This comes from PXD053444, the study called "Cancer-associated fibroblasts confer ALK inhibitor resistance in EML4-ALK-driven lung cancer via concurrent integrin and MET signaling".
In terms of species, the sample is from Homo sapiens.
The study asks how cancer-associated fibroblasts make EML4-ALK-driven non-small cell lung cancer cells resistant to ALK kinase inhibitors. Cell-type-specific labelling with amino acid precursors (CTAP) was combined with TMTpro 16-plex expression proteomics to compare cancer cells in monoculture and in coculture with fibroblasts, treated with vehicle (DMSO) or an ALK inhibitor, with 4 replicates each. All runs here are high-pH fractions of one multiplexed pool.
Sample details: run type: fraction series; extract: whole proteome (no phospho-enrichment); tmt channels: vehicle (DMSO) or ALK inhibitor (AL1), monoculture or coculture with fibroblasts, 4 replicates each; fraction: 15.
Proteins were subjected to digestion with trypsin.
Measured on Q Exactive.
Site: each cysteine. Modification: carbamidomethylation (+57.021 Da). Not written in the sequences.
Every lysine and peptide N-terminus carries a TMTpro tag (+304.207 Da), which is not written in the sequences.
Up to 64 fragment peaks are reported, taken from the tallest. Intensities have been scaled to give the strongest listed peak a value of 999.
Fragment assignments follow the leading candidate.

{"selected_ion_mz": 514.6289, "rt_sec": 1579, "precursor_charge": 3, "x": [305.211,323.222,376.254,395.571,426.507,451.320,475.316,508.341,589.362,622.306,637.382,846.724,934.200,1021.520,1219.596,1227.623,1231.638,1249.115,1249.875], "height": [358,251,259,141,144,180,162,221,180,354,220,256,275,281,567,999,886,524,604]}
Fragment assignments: y(1) +K (451.320), y(2) +G (508.341), y(3) +E (637.382), b(1) +A (376.254), b(2) +V (475.316), b(3) +N (589.362), intact tag (305.211)
Best hit: AVNCREGK
Chance of being right: 0.99
PTMs: only the fixed ones
Precursor mass error: +0.5 ppm
Matched intensity: 23%
Source protein: Ubiquitin carboxyl-terminal hydrolase 9X (USP9X, Q93008)
Position in protein: 746-753
Protein's organism: Homo sapiens
Observed mass: 1540.865 Da
Order not fixed by the main ion series: C4-R5